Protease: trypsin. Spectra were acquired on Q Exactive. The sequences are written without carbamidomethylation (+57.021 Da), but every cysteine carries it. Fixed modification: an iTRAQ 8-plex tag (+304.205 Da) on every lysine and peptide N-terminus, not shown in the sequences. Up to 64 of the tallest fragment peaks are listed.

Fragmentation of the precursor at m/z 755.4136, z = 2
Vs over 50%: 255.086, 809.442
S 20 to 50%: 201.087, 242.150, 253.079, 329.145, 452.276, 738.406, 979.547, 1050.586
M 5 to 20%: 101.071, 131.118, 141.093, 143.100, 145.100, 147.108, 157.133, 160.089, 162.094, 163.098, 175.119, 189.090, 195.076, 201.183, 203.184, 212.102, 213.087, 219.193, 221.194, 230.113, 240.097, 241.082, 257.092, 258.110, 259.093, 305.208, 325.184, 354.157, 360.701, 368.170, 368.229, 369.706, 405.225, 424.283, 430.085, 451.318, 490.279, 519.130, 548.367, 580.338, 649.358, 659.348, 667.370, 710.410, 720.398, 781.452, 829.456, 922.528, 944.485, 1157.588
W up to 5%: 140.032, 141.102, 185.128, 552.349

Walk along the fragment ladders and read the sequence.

The precursor m/z of 755.4136 at charge 2+ translates to a neutral mass of 1508.813 Da.

b series, read from the N-terminus, beginning at a proton (1.007):
b1 452.276: +451.269 = F with the terminal +304.21
b2 580.338: +128.062 = Q
b3 667.370: +87.032 = S
b4 738.406: +71.036 = A
b5 809.442: +71.036 = A
b6 922.528: +113.086 = L/I
b7 979.547: +57.019 = G
b8 1050.586: +71.039 = A
MH+ - H2O - last b ion: 441.22 = an unassigned stretch

These singly charged ions give only part of the sequence: FQSAALGA[441.22]. L is written for L/I.

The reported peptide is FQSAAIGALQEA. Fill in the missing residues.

Gap 441.22 -> LQEA (441.222)
The peptide's calculated mass is 1508.814 Da.

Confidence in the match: 99%
Ion assignments:
ion	m/z
b(5)	809.44
internal-AIG	242.15
b(4)	738.41
b(7)	979.55
b(8)	1050.59
y(2)-H2O	201.09
y(3)-H2O	329.15
b(1)	452.28
b(6)	922.53
b(2)	580.34
b(3)	667.37
Imm-Q	101.07
b(4)-H2O	720.40
b(3)-H2O	649.36
a(5)	781.45
internal-SAA-H2O	212.10
internal-SAA	230.11
a(4)	710.41
a(1)	424.28